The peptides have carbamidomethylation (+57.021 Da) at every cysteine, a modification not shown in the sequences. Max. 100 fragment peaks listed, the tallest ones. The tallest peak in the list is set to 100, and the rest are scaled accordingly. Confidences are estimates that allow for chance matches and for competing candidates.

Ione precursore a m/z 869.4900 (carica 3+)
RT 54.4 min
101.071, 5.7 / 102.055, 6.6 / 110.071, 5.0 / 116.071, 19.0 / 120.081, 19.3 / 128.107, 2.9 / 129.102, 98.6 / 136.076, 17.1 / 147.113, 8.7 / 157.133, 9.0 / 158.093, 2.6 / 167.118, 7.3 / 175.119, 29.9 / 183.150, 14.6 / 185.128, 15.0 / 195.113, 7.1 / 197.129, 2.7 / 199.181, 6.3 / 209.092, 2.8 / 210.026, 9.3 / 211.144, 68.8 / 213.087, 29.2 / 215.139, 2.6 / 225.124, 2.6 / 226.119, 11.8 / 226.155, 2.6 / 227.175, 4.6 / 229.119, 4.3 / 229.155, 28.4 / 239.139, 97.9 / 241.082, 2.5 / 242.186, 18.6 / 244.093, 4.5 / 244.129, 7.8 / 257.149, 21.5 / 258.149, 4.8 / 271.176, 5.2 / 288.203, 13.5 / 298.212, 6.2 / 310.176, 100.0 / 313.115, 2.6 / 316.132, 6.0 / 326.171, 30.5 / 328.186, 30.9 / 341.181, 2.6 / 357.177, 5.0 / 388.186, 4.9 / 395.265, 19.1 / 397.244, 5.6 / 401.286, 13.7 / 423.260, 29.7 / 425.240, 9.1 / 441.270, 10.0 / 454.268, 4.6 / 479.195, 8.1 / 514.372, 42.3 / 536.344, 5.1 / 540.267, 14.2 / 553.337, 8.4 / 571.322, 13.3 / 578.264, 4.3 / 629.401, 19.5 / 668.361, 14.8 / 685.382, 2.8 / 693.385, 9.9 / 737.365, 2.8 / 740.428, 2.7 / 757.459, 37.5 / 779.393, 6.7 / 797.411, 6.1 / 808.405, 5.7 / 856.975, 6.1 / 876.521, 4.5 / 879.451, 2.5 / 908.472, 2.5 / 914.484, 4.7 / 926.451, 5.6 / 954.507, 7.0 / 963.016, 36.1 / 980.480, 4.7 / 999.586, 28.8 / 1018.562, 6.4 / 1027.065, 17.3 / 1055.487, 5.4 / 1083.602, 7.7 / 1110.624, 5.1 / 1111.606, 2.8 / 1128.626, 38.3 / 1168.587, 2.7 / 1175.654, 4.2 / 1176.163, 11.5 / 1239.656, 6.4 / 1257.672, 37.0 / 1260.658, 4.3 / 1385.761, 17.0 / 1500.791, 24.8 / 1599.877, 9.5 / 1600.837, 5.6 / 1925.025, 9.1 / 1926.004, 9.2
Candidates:
* (ac)-TLAIIKPDIVDKEEEIQDIILR | confident, 99%
Modifications: acetylation on the N-terminus
Elemental formula: C117H200N28O38
Calculated monoisotopic mass: 2605.4578 Da
Precursor mass error: -3.7 ppm
From protein: Nucleoside diphosphate kinase homolog 5 (NME5, P56597)
Taxon: Homo sapiens
Order not fixed by the main ion series: T1-L2, E15-I16
Fragment assignments:
- 310.176: b3-H2O
- 239.139: b2-H2O
- 514.372: y4
- 1128.626: y9
- 757.459: y6
- 1257.672: y10
- 963.016: y16²⁺
- 328.186: b3
- 326.171: int PDI
- 175.119: y1
- 423.260: b4-H2O
- 213.087: int PD
- 999.586: y8
- 229.155: a2
- 1500.791: y12
- 257.149: b2
- 629.401: y5
- 116.071: a1
- 242.186: int IK
- 1027.065: y17²⁺
- 1385.761: y11
- 185.128: int LA
- 668.361: int PDIVDK
- 540.267: int PDIVD
- 401.286: y3
- 288.203: y2
- 1176.163: y20²⁺ isotope
- 441.270: b4
- 693.385: y11²⁺
- 1599.877: y13
- 425.240: int PDIV
- 1925.025: y16
- 157.133: int LA-CO
- 244.129: int DK
- 1083.602: y18²⁺
- 954.507: y16-NH3²⁺
- 102.055: immonium E
- 1239.656: y10-H2O
- 1018.562: y17-NH3²⁺
- 199.181: int II-CO
- 298.212: int LAI
- 856.975: y14²⁺
- 101.071: immonium Q
- 271.176: y2-NH3
- 1110.624: y9-H2O
- 536.344: b5-H2O
- 357.177: int IQD
- 914.484: y15²⁺
- 454.268: int IKPD
- 227.175: int II
- 876.521: b8-H2O
- 244.093: int QD
- 229.119: int DI
- 1175.654: y20²⁺
- 1111.606: y9-NH3
- 740.428: y6-NH3
- 158.093: y1-NH3
- 341.181: int KPD
- 226.155: int KP

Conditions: The material is from Homo sapiens. Sample details: material: ejaculated spermatozoa. Digestion of the proteins employed trypsin. Peptides were fragmented with HCD.